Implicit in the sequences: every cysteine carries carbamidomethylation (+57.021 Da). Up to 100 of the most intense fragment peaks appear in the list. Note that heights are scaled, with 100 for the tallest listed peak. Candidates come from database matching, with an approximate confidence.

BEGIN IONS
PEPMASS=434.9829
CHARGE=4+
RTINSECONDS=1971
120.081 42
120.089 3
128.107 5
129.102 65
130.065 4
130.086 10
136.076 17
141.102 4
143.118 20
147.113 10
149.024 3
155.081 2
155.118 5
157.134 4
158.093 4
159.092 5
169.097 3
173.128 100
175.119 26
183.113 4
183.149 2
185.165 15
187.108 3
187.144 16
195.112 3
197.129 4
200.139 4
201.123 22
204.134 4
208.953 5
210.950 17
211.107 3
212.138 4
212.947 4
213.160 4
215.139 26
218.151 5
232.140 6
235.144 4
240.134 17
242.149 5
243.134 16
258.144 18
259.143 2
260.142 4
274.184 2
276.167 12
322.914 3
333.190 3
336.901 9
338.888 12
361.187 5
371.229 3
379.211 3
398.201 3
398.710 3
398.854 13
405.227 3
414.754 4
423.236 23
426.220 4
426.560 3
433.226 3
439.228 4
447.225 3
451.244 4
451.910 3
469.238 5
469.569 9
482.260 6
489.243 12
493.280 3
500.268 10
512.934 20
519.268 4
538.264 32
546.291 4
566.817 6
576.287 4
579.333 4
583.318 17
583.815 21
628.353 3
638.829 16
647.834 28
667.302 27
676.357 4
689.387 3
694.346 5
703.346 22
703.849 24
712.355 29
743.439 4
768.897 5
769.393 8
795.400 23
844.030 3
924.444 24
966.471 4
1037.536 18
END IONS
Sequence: TVLEEKLEKEDFTR
Match probability: 99%
Molecular formula: C76H125N19O27 | Calculated mass: 1735.8992 Da | Mass error: +1.9 ppm | Backbone bonds with an ion: 12 of 13 | Protein: Interferon beta (IFNB1, P01574) | Protein positions: 121-134 | Taxon: Homo sapiens | Neutral mass: 1735.902 Da | Order taken from the database: T1-V2
Ion assignments: 173.128 a2, 120.081 imm F, 538.264 y4, 712.355 y11(2+), 647.834 y10(2+), 667.302 y5, 175.119 y1, 215.139 internal LE-CO, 703.849 y11-NH3(2+), 924.444 y7, 795.400 y6, 423.236 y3, 703.346 y11-H2O(2+), 201.123 b2, 583.815 y9(2+) iso1, 512.934 y12(3+), 258.144 internal EK, 1037.536 y8, 583.318 y9(2+), 240.134 internal EK-H2O, 243.134 internal LE, 638.829 y10-H2O(2+), 185.165 internal VL-CO, 276.167 y2, 500.268 internal LEEK, 769.393 y12(2+) iso1, 768.897 y12(2+), 158.093 y1-NH3, 183.113 b2-H2O, 519.268 y8(2+), 213.160 internal VL, 371.229 internal EKL, 405.227 y3-H2O, 398.201 y6(2+), 259.143 y2-NH3

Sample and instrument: Sampled organism(s): Homo sapiens. Experimental condition: material: extracellular vesicles from monocyte-derived macrophages. Proteolysis was carried out with trypsin. The technique used to fragment the peptides was HCD.